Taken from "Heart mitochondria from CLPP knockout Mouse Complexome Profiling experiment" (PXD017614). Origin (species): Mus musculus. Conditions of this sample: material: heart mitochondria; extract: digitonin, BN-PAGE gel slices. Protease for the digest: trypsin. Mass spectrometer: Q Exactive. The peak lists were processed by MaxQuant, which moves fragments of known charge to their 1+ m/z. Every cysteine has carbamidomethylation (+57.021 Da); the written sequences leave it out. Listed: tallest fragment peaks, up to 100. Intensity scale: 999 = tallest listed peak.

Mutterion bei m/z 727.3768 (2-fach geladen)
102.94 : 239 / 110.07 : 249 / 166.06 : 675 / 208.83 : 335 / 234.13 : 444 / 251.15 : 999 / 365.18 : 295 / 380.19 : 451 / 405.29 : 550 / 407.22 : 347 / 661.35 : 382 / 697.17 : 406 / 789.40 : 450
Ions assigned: 110.07: H immonium, 251.15: b2, 380.19: b3, 407.22: y3, 789.40: y7
Best hit: IHEWVPPSTPYK
Conf.: 0.90
Mods: none; Matched intensity: 43%; Cleavages seen: 4 of 11; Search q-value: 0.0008; Source protein: NADH dehydrogenase [ubiquinone] 1 alpha subcomplex subunit 12 (Ndufa12, Q7TMF3); Taxon: Mus musculus; Precursor neutral mass: 1452.739 Da; Residues whose order the peaks leave open: I1-H2, W4-V5, P6-T9, P10-K12